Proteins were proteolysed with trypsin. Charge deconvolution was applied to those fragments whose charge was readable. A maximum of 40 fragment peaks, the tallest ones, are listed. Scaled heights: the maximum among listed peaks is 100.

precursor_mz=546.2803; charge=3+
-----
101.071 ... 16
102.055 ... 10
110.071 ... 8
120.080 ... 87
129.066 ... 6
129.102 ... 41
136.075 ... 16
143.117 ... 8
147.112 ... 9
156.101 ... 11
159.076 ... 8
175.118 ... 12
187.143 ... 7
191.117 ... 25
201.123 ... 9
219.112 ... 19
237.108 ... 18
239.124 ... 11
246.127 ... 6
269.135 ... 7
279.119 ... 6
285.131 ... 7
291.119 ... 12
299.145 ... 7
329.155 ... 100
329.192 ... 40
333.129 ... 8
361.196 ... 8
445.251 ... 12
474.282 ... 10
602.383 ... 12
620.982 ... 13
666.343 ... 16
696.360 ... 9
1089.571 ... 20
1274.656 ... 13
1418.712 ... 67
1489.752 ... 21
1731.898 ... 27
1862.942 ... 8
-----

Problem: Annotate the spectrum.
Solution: y1 +R at 175.118, y2 +W at 361.196, y3 +L at 474.282, y4 +K at 602.383, y10 at 1274.656, y11 2+ +G at 666.343, y12 +S at 1418.712, y13 +A at 1489.752, b2 +FA at 219.112, a2 at 191.117, immonium F at 120.080

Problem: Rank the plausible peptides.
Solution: FASGGC(cam)DNLIKLWR
Conf.: 0.99

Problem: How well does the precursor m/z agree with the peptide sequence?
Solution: By calculation the m/z is 546.2803, which means an error of 0.0 ppm.